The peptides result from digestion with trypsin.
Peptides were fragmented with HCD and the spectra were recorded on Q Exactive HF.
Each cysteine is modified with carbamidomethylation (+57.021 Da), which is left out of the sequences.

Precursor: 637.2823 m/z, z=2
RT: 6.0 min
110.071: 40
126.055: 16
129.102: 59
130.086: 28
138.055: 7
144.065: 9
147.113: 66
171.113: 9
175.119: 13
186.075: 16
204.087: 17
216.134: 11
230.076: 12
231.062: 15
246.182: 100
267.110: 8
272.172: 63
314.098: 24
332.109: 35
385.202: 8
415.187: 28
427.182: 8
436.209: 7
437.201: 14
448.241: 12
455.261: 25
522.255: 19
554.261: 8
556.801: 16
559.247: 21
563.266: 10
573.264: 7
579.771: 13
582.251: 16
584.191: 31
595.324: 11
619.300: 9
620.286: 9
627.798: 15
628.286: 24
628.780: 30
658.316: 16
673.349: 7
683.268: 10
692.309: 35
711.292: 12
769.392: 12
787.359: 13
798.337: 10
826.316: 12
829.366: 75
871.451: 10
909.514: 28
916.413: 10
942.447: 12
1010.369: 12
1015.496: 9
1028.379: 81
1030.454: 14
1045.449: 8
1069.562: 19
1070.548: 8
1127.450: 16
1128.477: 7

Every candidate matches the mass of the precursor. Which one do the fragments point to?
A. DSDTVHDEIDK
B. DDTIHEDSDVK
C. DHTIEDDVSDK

(B)
Matched fragment ions of the b and y series: 4 for A, 17 for B and 7 for C.

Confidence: 0.99
Peak identities: 110.071 [imm. H] | 129.102 [y1-H2O] | 130.086 [y1-NH3] | 147.113 [y1] | 231.062 [b2] | 246.182 [y2] | 267.110 [int. HE] | 314.098 [b3-H2O] | 332.109 [b3] | 415.187 [y7^2] | 427.182 [b4-H2O] | 448.241 [y4] | 522.255 [y9^2] | 554.261 [a5] | 563.266 [y5] | 579.771 [y10^2] | 582.251 [b5] | 692.309 [y6] | 711.292 [b6] | 826.316 [b7] | 829.366 [y7] | 942.447 [y8] | 1010.369 [b9-H2O] | 1028.379 [b9] | 1127.450 [b10]